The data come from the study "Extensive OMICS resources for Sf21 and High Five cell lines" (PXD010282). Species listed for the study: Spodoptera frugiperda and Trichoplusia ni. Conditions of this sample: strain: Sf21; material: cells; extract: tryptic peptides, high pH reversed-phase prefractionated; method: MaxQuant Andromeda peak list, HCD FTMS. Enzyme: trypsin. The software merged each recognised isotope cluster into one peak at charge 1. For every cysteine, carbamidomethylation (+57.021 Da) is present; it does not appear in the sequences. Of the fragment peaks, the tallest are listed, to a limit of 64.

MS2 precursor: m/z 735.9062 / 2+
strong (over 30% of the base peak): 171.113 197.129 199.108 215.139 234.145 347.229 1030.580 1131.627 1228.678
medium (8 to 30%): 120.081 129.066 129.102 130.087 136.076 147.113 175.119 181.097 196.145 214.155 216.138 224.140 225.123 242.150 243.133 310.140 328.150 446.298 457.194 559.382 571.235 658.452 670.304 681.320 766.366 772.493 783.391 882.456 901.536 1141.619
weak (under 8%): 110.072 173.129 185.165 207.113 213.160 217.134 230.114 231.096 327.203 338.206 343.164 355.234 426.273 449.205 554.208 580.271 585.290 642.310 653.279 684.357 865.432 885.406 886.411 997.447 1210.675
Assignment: EIPTEENVLVLSK (confidence 99%)
Modified residues: none; Calculated mass: 1469.7977 Da; Error: +0.1 ppm; Cleavages seen: 11 of 12; Precursor neutral mass: 1469.798 Da; Termini: one end was not made by the enzyme
Identified fragments: a2 at 215.139, y11 at 1228.678, y2 at 234.145, int(PT-CO) at 171.113, y10 at 1131.627, y3 at 347.229, y9 at 1030.580, int(PT) at 199.108, y1 at 147.113, y1-H2O at 129.102, y4 at 446.298, int(PTEENV) at 670.304, y8 at 901.536, y5 at 559.382, int(PTE-H2O) at 310.140, int(PT-H2O) at 181.097, int(PTEE) at 457.194, int(PTEEN) at 571.235, y7 at 772.493, y1-NH3 at 130.087, int(PTE) at 328.150, b2 at 243.133, b2-H2O at 225.123, y6 at 658.452, int(NVL) at 327.203, int(VL) at 213.160, int(VL-CO) at 185.165, y11-H2O at 1210.675, int(ENV) at 343.164, int(NVLV) at 426.273, int(TE) at 231.096